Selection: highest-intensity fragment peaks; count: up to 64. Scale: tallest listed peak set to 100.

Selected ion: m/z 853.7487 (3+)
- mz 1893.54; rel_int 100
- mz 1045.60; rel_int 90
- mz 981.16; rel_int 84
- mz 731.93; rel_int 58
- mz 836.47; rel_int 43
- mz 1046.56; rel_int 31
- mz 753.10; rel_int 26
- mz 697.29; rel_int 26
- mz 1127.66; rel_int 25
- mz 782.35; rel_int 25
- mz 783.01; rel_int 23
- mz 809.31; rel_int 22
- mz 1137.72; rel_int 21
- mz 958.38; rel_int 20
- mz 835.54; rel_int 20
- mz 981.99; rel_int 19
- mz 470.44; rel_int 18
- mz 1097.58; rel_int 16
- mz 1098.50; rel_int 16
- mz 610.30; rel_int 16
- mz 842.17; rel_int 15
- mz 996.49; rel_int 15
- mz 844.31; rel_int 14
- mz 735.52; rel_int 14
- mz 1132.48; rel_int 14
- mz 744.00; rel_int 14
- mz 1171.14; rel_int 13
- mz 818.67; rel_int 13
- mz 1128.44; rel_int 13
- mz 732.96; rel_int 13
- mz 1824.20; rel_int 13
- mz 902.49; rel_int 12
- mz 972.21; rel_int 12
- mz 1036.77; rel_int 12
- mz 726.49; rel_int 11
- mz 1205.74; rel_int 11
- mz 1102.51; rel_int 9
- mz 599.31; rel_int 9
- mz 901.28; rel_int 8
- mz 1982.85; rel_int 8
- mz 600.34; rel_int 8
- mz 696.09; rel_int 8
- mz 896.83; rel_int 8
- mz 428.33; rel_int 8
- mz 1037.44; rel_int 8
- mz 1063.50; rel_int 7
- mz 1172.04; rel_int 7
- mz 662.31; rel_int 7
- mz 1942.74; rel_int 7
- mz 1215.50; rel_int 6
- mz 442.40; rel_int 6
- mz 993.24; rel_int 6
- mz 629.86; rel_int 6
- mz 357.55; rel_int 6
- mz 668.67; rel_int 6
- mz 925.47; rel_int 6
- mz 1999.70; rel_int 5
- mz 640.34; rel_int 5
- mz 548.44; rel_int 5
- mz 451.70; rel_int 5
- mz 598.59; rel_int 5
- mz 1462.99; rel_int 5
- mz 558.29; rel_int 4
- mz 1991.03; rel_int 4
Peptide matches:
1. DGIAIEPASAATPSSN[Deamidated]SSPEKLESSL 0.95
Chemical formula: C107H175N27O45
Precursor mass error: +0.3 ppm
Backbone bonds with an ion: 13 of 25
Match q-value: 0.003
Protein match: Sll0180 protein (sll0180, Q55776)
Location: 476-501
Organism: Synechocystis sp.
Neutral mass: 2558.224 Da
Residues whose order the peaks leave open: D1-I3, P7-A8, S9-A10, P13-S18, P19-K21, S25-L26
Interpreted peaks:
| m/z | ion |
|---|---|
| 442.40 | a5 |
| 451.70 | y8^2 |
| 470.44 | b5 |
| 548.44 | y5 |
| 599.31 | b6 |
| 731.93 | y14^2 |
| 782.35 | y15^2 |
| 836.47 | b9-H2O |
| 896.83 | y18^2 |
| 902.49 | y8 |
| 925.47 | b10 |
| 972.21 | y20-H2O^2 |
| 981.16 | y20^2 |
| 996.49 | b11 |
| 1036.77 | y21-H2O^2 |
| 1045.60 | y21^2 |
| 1063.50 | b22^2 |
| 1097.58 | b12 |
| 1102.51 | y22^2 |
| 1127.66 | b23^2 |
| 1137.72 | y23^2 |
| 1171.14 | b24^2 |
| 1205.74 | b25-H2O^2 |

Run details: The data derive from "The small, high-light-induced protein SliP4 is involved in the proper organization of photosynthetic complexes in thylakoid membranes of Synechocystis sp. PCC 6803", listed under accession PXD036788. Species of origin: Synechocystis sp. PCC 6803. enzyme=trypsin. The mass spectrometer was LTQ Orbitrap Velos. Fragments were measured at unit resolution, so match them within 0.5 m/z.